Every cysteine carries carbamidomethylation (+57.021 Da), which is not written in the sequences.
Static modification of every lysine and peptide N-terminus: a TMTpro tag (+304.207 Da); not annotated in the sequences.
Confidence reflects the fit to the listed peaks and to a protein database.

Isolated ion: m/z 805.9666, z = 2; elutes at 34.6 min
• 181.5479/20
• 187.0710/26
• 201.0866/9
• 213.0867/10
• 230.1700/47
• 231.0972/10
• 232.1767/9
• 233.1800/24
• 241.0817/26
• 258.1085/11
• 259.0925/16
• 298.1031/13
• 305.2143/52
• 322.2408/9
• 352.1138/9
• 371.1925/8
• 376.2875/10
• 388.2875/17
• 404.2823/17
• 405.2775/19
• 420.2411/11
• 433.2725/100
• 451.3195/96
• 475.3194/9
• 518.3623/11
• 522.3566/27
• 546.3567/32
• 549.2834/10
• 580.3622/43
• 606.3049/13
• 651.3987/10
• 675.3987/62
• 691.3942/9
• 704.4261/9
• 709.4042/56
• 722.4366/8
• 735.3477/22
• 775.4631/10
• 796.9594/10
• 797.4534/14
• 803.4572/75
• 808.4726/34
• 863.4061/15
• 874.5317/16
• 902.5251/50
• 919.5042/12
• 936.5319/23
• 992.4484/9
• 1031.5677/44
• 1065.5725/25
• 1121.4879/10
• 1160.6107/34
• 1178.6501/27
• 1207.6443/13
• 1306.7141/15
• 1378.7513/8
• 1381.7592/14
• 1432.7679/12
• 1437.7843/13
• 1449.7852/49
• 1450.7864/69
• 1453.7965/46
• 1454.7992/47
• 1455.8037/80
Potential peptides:
* QLEQVEEK (confidence 90%)
* VAQEGLEEK (confidence 5%)
Theoretical neutral mass: 1609.9172 Da
Precursor error: +0.9 ppm
Matched intensity: 55%
Cleavages seen: 7 of 7
Precursor neutral mass: 1609.919 Da
Annotation under the best match: int EE-CO = 231.10, int EE-H2O = 241.08, int EQ = 258.11, int EE = 259.09, tag ion = 305.21, int LEQ = 371.19, a1+ = 405.28, b1+ = 433.27, y1+ = 451.32, a2+ = 518.36, b2+ = 546.36, y2+ = 580.36, b3+ = 675.40, y3-H2O+ = 691.39, y3+ = 709.40, a4+ = 775.46, precursor-H2O++ = 796.96, precursor-NH3++ = 797.45, b4+ = 803.46, y4+ = 808.47, a5+ = 874.53, b5+ = 902.53, y5-NH3+ = 919.50, y5+ = 936.53, b6+ = 1031.57, y6+ = 1065.57, b7+ = 1160.61, y7+ = 1178.65

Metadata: The origin of the sample is Mus musculus. Sample conditions: material: cerebellum; tmt mix: wild type and Fmr1 knockout. enzyme=trypsin. For these measurements the instrument was Orbitrap Eclipse and fragmentation was done by HCD.